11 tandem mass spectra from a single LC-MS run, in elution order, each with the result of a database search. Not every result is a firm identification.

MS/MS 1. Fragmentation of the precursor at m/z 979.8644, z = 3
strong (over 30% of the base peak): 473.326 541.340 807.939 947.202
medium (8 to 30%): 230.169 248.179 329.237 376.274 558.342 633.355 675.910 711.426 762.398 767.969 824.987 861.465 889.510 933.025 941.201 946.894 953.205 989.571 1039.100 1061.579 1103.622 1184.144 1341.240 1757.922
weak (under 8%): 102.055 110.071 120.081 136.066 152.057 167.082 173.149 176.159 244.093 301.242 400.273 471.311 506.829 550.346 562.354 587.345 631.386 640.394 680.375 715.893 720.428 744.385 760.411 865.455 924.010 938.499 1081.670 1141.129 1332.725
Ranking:
1. [+229.1629]-VAASPK[+229.1629]S[+79.9663]PTAALNESLVEC[+58.0055]PK[+229.1629]	highly likely, 85%
2. something else	less likely, 15%
Protein: Centrosomal protein of 55 kDa (CEP55, Q53EZ4)
Ions assigned:
947.202: parent-H3PO4(3+)
541.340: b7-H3PO4(2+)
473.326: y2
230.169: cleaved tag
711.426: b11-H3PO4(2+)
933.025: b15-H3PO4(2+)
889.510: b14-H3PO4(2+)
767.969: b12-H3PO4(2+)
989.571: b16-H3PO4(2+)
824.987: b13-H3PO4(2+)
1039.100: b17-H3PO4(2+)
558.342: b4
329.237: b1
1103.622: b18-H3PO4(2+)
675.910: b10-H3PO4(2+)
376.274: y1
400.273: b2
471.311: b3
301.242: a1
506.829: b6(2+)
640.394: b9-H3PO4(2+)
760.411: b11(2+)
1081.670: b7-H3PO4
680.375: b9-H2O(2+)
938.499: b14(2+)
715.893: b10-H2O(2+)
244.093: int. NE
102.055: E immonium

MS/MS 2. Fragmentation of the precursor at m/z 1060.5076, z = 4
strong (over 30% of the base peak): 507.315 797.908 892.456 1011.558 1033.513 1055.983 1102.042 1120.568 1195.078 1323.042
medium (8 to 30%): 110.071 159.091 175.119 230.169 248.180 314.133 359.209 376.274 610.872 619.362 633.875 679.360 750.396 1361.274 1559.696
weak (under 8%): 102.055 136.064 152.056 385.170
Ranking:
1. [+229.1629]-EFITGDVEPTDAESEWHSENEEEEK[+229.1629]LAGDMK[+229.1629]	highly likely, 90%
Formula: C174[13C]12H283N40[15N]3O67S; Monoisotopic mass: 4238.0094 Da; Matched intensity: 38%; Protein: Nucleosome assembly protein 1-like 4 (NAP1L4, Q99733); Order not fixed by the main ion series: F2-I3, T4-D6, V7-E8, P9-E24, K25-L26, G28-D29
Ions assigned:
1120.568: b8
892.456: b6
507.315: y2
230.169: cleaved tag
619.362: b3
750.396: y5
110.071: H immonium
314.133: int. PTD
679.360: y4
376.274: y1
610.872: y7(2+)
159.091: W immonium
359.209: b1
385.170: int. PTDA
102.055: E immonium

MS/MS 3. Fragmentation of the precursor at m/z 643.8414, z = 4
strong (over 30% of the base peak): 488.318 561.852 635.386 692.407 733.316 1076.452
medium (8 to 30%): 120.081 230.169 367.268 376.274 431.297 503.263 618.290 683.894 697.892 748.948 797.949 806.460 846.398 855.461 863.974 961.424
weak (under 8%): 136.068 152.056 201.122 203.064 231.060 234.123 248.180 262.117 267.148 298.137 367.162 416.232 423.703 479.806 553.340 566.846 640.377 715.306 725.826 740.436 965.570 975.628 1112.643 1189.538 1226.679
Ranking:
1. [+229.1629]-DASDDLDDLNFFNQK[+229.1629]K[+229.1629]	almost certain, 99%
Formula: C105[13C]12H181N24[15N]3O37; Monoisotopic mass: 2571.3425 Da; Matched intensity: 91%; Protein: Eukaryotic translation initiation factor 2 subunit 2 (EIF2S2, P20042); Order not fixed by the main ion series: D1-A2
Ions assigned:
733.316: b5
692.407: y7(2+)
561.852: y5(2+)
635.386: y6(2+)
1076.452: b8
488.318: y4(2+)
618.290: b4
683.894: y7-NH3(2+)
863.974: y10(2+)
806.460: y9(2+)
748.948: y8(2+)
230.169: cleaved tag
431.297: y3(2+)
120.081: F immonium
855.461: y10-NH3(2+)
376.274: y1
797.949: y9-NH3(2+)
961.424: b7
846.398: b6
367.268: y2(2+)
503.263: b3
740.436: y8-NH3(2+)
416.232: b2
479.806: y4-NH3(2+)
231.060: int. DD
234.123: int. NF-CO
1189.538: b9
553.340: y5-NH3(2+)
975.628: y4
715.306: b5-H2O
262.117: int. NF
203.064: int. SD

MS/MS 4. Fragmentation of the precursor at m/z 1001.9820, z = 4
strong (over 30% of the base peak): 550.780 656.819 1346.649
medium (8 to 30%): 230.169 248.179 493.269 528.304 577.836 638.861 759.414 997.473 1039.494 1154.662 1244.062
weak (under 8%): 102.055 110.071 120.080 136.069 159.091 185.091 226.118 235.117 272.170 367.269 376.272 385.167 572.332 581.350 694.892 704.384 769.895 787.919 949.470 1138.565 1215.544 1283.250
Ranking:
1. [+229.1629]-ALDRLQEVPHEGPMC[+58.0055]DLLWSDPDDRGGWGISPR	highly likely, 90%
Ions assigned:
656.819: y12(2+)
550.780: y10(2+)
493.269: y9(2+)
997.473: parent-H2O(4+)
759.414: b11(2+)
1154.662: b8
230.169: cleaved tag
528.304: b7(2+)
577.836: b8(2+)
694.892: b10(2+)
110.071: H immonium
787.919: b12(2+)
185.091: int. SP
272.170: y2
235.117: int. PH
102.055: E immonium
159.091: W immonium

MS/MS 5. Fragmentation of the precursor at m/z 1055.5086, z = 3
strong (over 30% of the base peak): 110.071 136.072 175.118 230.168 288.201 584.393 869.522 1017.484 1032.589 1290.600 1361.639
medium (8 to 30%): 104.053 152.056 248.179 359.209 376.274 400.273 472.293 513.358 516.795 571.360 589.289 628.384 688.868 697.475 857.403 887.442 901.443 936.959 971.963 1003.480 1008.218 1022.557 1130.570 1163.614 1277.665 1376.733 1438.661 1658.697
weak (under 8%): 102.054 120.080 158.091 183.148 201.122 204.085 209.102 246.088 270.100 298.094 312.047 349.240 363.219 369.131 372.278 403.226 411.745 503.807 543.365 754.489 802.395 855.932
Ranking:
1. [+229.1629]-GLLALGDYMNVQC[+58.0055]HAC[+58.0055]IGGTNVGEDIR	highly likely, 90%
Protein: Eukaryotic initiation factor 4A-III (EIF4A3, P38919)
Ions assigned:
288.201: y2
1017.484: y10
869.522: b7
175.118: y1
584.393: b4
136.072: Y immonium
1032.589: b8
110.071: H immonium
230.168: cleaved tag
1277.665: b10
697.475: b5
1130.570: y11
513.358: b3
400.273: b2
1376.733: b11
1163.614: b9
589.289: y5
104.053: M immonium
372.278: a2
209.102: int. HA
403.226: y3
802.395: y7
754.489: b6
246.088: int. MN
158.091: y1-NH3
102.054: E immonium

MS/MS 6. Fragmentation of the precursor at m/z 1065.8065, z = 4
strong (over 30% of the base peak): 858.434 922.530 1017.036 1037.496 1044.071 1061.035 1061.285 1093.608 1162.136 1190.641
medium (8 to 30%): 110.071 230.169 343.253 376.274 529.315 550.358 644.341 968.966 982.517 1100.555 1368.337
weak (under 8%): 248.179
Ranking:
1. [+229.1629]-LADDVDLEQVANETHGHVGADLAALC[+58.0055]SEAALQAIRK[+229.1629]	highly likely, 90%
Protein: Transitional endoplasmic reticulum ATPase (VCP, P55072)
Ions assigned:
1061.285: parent-H2O(4+)
1037.496: b17(2+)
858.434: b6
968.966: b16(2+)
644.341: b4
230.169: cleaved tag
529.315: b3
1100.555: b8
376.274: y1
550.358: y8(2+)
110.071: H immonium
343.253: b1

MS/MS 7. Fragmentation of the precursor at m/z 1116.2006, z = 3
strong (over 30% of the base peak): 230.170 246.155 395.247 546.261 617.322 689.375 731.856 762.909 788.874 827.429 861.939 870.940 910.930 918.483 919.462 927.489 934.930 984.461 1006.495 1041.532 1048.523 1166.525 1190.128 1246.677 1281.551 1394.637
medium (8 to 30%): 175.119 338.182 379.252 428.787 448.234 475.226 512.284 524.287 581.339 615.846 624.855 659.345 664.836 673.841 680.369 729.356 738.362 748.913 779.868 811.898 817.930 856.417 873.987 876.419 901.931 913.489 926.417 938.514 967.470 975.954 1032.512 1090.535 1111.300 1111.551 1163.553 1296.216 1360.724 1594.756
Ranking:
1. [+229.1629]-TK[+229.1629]S[+79.9663]VSSMSEFESLLDC[+58.0055]SPYLAGGDAR	about even, 45%
2. [+229.1629]-T[+79.9663]K[+229.1629]SVSSMSEFESLLDC[+58.0055]SPYLAGGDAR	about even, 40%
The doubt is over which residue is modified.
Protein: Microtubule cross-linking factor 2 (MTCL2, O94964)
Ions assigned for the leading candidate:
919.462: y9
870.940: b12-H3PO4(2+)
827.429: b11-H3PO4(2+)
246.155: y2
689.375: b9-H3PO4(2+)
910.930: b12-H2O(2+)
762.909: b10-H3PO4(2+)
546.261: y6
1006.495: y10
230.170: cleaved tag
927.489: b13-H3PO4(2+)
475.226: y5
876.419: b11(2+)
379.252: b3-H3PO4(2+)
967.470: b13-H2O(2+)
175.119: y1
659.345: y7
624.855: b8-H3PO4(2+)
428.787: b4-H3PO4(2+)
729.356: b9-H2O(2+)
581.339: b7-H3PO4(2+)
811.898: b10(2+)
738.362: b9(2+)
673.841: b8(2+)
512.284: b5-H2O(2+)
1090.535: b15(2+)
664.836: b8-H2O(2+)

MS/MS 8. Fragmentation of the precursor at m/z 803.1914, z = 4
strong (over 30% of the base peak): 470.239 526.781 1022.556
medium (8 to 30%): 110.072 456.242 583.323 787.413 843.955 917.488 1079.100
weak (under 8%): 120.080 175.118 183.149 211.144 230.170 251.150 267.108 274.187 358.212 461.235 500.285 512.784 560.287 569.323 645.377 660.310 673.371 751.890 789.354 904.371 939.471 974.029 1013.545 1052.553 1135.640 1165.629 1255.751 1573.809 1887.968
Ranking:
1. [+229.1629]-DNTIEHLLPLFLAQLK[+229.1629]DEC[+58.0055]PEVR	highly likely, 90%
Protein: Serine/threonine-protein phosphatase 2A 65 kDa regulatory subunit A alpha isoform (PPP2R1A, P30153)
Ions assigned:
470.239: b6(2+)
526.781: b7(2+)
110.072: H immonium
583.323: b8(2+)
673.371: b4
939.471: b6
274.187: y2
560.287: b3
358.212: int. PLF
211.144: int. LP
175.118: y1
183.149: int. LP-CO
1052.553: b7
461.235: b6-H2O(2+)
267.108: int. EH
500.285: y4
1165.629: b8
230.170: cleaved tag
645.377: a4
251.150: int. HL
120.080: F immonium

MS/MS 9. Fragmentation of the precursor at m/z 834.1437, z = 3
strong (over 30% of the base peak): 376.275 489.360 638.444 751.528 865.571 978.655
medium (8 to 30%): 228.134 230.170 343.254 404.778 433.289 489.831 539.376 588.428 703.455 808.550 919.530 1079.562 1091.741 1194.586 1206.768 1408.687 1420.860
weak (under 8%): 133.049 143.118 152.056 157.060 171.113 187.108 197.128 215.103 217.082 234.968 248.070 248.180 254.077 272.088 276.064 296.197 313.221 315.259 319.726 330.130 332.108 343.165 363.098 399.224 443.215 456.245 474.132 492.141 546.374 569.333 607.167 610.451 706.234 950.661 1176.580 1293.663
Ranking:
1. [+229.1629]-LPVVIGGLLDVDC[+58.0055]SEDVIK[+229.1629]	highly likely, 90%
Protein: Clathrin heavy chain 1 (CLTC, Q00610)
Ions assigned:
376.275: y1
865.571: b7
489.360: y2
638.444: b4
751.528: b5
978.655: b8
588.428: y3
343.254: b1
703.455: y4
1206.768: b10
539.376: b3
919.530: y6
230.170: cleaved tag
808.550: b6
1091.741: b9
228.134: int. IGG
1420.860: b12
950.661: a8
315.259: a1
215.103: int. DV
187.108: int. DV-CO
610.451: a4
332.108: int. SED
399.224: int. GLLD
330.130: int. DVD
296.197: int. PVV
171.113: int. IG
443.215: int. LDVD
143.118: int. IG-CO
217.082: int. SE
197.128: int. PV

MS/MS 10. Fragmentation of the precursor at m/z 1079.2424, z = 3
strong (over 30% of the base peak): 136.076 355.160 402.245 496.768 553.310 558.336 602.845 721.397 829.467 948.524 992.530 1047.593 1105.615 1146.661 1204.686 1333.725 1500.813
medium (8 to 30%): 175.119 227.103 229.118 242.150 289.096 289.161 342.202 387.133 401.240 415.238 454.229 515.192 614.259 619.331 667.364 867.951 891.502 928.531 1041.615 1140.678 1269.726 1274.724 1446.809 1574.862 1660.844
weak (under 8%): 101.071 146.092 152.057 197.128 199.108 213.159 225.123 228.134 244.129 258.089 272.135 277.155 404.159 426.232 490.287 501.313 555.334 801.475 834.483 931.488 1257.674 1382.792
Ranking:
1. [+229.1629]-LM[+15.9949]EPIYLVEIQC[+58.0055]PEQVVGGIYGVLNR	highly likely, 90%
Protein: Elongation factor 2 (EEF2, P13639)
Ions assigned:
992.530: b6
948.524: y9
1500.813: y14
1047.593: y10
829.467: b5
1105.615: b7
1333.725: b9
721.397: y6
355.160: int. PEQ
136.076: Y immonium
402.245: y3
1204.686: b8
558.336: y5
1146.661: y11
891.502: y8
619.331: b3
1446.809: b10
454.229: int. PEQV
227.103: int. EP
175.119: y1
1574.862: b11
1274.724: y12
289.161: y2
229.118: int. VE
1269.726: b9-CH4SO
1140.678: b8-CH4SO
1041.615: b7-CH4SO
387.133: int. QC[+58.0055]P
928.531: b6-CH4SO
242.150: int. IQ
342.202: int. LVE
213.159: int. LV
199.108: int. EP-CO
834.483: y7
555.334: b3-CH4SO
272.135: y2-NH3
501.313: y4
801.475: a5
228.134: int. QV
101.071: Q immonium
277.155: int. IY
490.287: b2

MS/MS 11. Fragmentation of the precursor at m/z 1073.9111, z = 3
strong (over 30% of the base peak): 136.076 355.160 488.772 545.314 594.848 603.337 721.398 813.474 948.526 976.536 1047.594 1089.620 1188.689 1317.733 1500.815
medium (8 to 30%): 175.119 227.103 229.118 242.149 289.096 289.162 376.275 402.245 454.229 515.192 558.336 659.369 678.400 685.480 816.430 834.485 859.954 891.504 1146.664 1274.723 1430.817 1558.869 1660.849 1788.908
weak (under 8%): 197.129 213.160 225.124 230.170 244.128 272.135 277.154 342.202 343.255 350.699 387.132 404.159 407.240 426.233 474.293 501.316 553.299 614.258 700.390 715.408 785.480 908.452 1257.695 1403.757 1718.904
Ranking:
1. [+229.1629]-LMEPIYLVEIQC[+58.0055]PEQVVGGIYGVLNR	highly likely, 90%
Protein: Elongation factor 2 (EEF2, P13639)
Ions assigned:
976.536: b6
948.526: y9
813.474: b5
1500.815: y14
1089.620: b7
1047.594: y10
1317.733: b9
136.076: Y immonium
721.398: y6
603.337: b3
1188.689: b8
355.160: int. PEQ
402.245: y3
558.336: y5
1146.664: y11
1430.817: b10
891.504: y8
454.229: int. PEQV
227.103: int. EP
1274.723: y12
1558.869: b11
289.162: y2
175.119: y1
834.485: y7
229.118: int. VE
242.149: int. IQ
785.480: a5
230.170: cleaved tag
700.390: b4
387.132: int. QC[+58.0055]P
342.202: int. LVE
474.293: b2
343.255: b1
213.160: int. LV
553.299: int. PEQVV
272.135: y2-NH3
501.316: y4
277.154: int. IY
1403.757: y13
1257.695: y12-NH3

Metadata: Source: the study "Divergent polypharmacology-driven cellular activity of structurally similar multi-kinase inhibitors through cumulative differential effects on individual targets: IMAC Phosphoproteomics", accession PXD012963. Species sampled: Homo sapiens. Sample conditions: strain: NCI-H1155; material: cells; health: lung cancer cell line; dose: 1 µM; time: 3 h; extract: IMAC phosphopeptide enrichment; tmt channels: DMSO vehicle, foretinib, cabozantinib (duplicates each). Protease for the digest: trypsin. Spectra were acquired on Q Exactive.